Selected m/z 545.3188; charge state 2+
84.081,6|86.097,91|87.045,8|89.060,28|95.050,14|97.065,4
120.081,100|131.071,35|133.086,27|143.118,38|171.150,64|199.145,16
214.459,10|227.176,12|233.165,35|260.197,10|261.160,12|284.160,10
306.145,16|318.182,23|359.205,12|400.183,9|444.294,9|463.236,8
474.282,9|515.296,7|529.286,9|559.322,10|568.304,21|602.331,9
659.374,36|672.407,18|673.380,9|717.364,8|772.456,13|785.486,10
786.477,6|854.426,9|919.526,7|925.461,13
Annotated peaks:
y2 +LK: 260.197
y6: 659.374
y7 +I: 772.456
y8 +F: 919.526
b3 +GIF: 318.182
a2: 143.118
internal-II: 227.176
internal-IF-CO: 233.165
internal-IF: 261.160
internal-IGND: 400.183
immonium K-NH3: 84.081
immonium L/I: 86.097
immonium F: 120.081
Peptide call: GIFIIGNDLK
Estimated confidence: fairly high, 90%
Chemical formula: C51H84N12O14
Monoisotopic mass: 1088.6230 Da
Precursor error: +0.0 ppm
Matched intensity: 50%
Bond coverage: 4 of 9
Protein: Inositol-3-phosphate synthase 1 (INO1, Q8I3Y8)
Species: Plasmodium falciparum
Order taken from the database: G1-I2, I5-D8, L9-K10

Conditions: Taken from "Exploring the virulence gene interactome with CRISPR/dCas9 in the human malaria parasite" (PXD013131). organism=Plasmodium falciparum 3D7. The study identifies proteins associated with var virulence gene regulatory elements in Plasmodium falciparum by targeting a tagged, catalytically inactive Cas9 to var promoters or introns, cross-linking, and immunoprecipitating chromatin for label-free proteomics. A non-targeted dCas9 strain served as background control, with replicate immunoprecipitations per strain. The sample: strain: 3D7. Peptides were generated by digestion with trypsin. Acquisition details: instrument Q Exactive HF-X, fragmentation HCD.